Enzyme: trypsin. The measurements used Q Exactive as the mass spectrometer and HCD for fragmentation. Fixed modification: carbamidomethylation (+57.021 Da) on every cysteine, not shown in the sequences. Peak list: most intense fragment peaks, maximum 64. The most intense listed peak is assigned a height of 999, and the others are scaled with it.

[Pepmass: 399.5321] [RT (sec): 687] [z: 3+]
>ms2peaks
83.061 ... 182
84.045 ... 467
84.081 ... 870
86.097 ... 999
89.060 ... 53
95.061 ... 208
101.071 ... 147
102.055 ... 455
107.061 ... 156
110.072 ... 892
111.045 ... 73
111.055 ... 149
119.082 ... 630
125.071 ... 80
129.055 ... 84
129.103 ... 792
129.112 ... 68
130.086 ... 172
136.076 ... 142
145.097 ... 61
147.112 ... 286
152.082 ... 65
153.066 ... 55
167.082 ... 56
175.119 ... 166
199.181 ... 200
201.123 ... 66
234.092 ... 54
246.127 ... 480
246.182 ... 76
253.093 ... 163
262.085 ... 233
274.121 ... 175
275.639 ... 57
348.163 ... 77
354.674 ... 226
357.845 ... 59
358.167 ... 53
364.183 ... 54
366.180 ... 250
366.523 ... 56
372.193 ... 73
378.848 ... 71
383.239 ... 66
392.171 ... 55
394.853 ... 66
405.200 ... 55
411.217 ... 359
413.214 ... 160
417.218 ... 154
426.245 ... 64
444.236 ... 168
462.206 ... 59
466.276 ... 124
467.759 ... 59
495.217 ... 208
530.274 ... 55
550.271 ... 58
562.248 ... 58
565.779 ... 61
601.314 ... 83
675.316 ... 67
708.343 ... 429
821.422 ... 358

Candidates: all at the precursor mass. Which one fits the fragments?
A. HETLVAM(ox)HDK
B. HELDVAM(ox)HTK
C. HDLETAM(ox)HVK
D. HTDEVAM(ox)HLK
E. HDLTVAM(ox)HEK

Option C, HDLETAM(ox)HVK. How many b and y ions match? 1 for A, 2 for B, 8 for C, 1 for D and 4 for E.

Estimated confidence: 90%
What each peak is: 84.045: imm(E-H2O); 84.081: imm(K-NH3); 86.097: imm(L/I); 102.055: imm(E); 110.072: imm(H); 129.103: y1-H2O; 130.086: y1-NH3; 147.112: y1; 246.182: y2; 253.093: b2; 348.163: b3-H2O; 366.180: b3; 383.239: y3; 466.276: y4-CH4SO; 495.217: b4; 530.274: y4; 601.314: y5